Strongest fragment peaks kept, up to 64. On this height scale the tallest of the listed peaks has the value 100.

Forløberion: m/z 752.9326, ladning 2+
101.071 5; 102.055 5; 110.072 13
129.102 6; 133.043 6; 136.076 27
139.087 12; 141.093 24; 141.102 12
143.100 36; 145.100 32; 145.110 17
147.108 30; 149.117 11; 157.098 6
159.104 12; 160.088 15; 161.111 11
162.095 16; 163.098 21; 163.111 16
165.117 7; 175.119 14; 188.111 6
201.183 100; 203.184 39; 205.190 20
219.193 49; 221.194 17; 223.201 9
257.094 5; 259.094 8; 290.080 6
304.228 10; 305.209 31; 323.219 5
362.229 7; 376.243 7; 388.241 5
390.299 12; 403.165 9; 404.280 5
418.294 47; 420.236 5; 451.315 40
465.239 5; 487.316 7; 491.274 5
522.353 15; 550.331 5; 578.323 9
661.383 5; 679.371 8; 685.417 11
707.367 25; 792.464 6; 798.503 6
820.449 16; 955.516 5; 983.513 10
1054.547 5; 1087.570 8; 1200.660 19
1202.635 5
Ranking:
#1 [iTRAQ8plex]-IC[Carbamidomethyl]ELYAK[iTRAQ8plex], 65%
#2 [iTRAQ8plex]-LC[Carbamidomethyl]ELYAK[iTRAQ8plex], 30%
I/L variants: identical fragment masses.
Measured neutral mass: 1503.851 Da
Fragment assignments, assuming the first:
immonium E	102.055
immonium C(cam)	133.043
immonium Y	136.076
intact tag	305.209
a1	390.299
int. C[Carbamidomethyl]EL	403.165
b1	418.294
y1	451.315
y2	522.353
a2	550.331
b2	578.323
a3	679.371
y3	685.417
b3	707.367
y4	798.503
b4	820.449
a5	955.516
b5	983.513
b6	1054.547
y6	1087.570

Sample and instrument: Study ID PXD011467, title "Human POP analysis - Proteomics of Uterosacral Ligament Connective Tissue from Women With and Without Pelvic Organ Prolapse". Source species: Homo sapiens. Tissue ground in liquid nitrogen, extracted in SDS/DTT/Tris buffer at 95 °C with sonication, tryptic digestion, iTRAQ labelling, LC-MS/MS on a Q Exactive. Sample conditions: material: uterosacral ligament connective tissue. The proteins had been digested by trypsin. The data come from Q Exactive.